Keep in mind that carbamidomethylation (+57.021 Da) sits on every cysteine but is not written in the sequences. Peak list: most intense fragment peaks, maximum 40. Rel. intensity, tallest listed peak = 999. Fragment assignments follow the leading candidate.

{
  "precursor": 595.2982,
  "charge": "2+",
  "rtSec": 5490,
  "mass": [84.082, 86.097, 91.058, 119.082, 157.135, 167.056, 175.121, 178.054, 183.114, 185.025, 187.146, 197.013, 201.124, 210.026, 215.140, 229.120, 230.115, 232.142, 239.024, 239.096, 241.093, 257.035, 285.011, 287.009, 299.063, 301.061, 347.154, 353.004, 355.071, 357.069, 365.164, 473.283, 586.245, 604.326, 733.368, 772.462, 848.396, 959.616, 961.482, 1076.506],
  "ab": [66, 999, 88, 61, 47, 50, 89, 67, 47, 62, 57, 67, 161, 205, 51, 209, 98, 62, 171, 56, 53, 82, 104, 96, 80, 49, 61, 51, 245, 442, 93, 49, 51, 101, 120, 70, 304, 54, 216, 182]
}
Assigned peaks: 86.097 [imm L/I] | 175.121 [y1] | 201.124 [a2] | 229.120 [b2] | 232.142 [y2] | 473.283 [y4] | 604.326 [y5] | 733.368 [y6] | 848.396 [y7] | 961.482 [y8] | 1076.506 [y9]
Assignment: IDIDEMQLGR
Confidence in the match: 99%
Chemical formula: C49H84N14O18S
Precursor error: +0.8 ppm
Bond coverage: 8 of 9
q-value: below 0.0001
Order taken from the database: Q7-L8

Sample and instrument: The digestion used trypsin. Which instrument? Q Exactive.